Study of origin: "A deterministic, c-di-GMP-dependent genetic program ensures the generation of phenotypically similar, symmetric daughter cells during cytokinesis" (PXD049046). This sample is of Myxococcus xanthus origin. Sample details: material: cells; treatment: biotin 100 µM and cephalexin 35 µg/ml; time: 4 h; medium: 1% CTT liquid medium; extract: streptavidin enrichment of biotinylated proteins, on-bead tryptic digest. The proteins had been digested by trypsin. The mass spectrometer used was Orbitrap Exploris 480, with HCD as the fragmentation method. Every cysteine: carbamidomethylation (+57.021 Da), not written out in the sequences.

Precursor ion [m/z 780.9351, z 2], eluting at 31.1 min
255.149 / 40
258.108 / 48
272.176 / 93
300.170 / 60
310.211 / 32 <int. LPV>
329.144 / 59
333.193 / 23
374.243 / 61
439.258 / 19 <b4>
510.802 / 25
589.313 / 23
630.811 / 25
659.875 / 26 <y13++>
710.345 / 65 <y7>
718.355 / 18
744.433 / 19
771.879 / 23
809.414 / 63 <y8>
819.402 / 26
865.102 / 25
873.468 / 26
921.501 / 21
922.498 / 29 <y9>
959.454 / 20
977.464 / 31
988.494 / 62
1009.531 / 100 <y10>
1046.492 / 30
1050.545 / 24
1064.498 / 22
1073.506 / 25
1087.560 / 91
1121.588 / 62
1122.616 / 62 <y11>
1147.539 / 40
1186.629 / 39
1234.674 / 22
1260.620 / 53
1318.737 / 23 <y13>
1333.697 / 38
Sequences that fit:
1. ELPVISIVGYTNAGK	90%
PTMs: none
Chemical formula: C71H117N17O22
Calculated mass: 1559.8559 Da
Precursor mass error: -0.2 ppm
Explained intensity: 26%
Source protein: GTPase HflX (hflX, A0AAE6FX16)
Location: 384-398
Neutral mass: 1559.856 Da
Probably mixed in: DAAAIAEIDGVVSFGK, charge 2, m/z 781.90; its peaks: 258.108 is b3, 329.144 is b4, 921.501 is y9, 1050.545 is y10, 1121.588 is y11, 1234.674 is y12